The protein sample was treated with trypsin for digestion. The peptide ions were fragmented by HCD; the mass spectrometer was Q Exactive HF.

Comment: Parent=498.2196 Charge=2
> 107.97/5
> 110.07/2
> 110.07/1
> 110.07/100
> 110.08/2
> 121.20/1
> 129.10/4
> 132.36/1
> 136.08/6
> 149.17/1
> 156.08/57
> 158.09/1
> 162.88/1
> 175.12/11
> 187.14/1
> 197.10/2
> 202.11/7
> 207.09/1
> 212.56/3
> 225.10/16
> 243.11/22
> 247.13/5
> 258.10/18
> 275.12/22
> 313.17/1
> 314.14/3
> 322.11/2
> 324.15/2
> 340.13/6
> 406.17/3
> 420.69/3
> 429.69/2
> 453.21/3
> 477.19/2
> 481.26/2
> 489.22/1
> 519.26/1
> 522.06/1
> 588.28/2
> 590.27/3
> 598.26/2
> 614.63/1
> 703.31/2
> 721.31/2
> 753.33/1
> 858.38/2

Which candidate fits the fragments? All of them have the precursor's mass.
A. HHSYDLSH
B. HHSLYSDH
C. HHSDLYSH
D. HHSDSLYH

Answer C: HHSDLYSH. Matches (b and y ions) = 8 for A, 6 for B, 12 for C and 8 for D.

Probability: 0.99
What each peak is:
110.07: immonium H
156.08: y1
275.12: b2
243.11: y2
225.10: y2-18
136.08: immonium Y
340.13: int(HSD)
247.13: a2
453.21: int(HSDL)
590.27: b5
406.17: y3
420.69: b7^2
703.31: y6-18
429.69: y7^2
858.38: y7
721.31: y6
477.19: b4
322.11: int(HSD-18)
519.26: y4
489.22: p-18^2
753.33: b6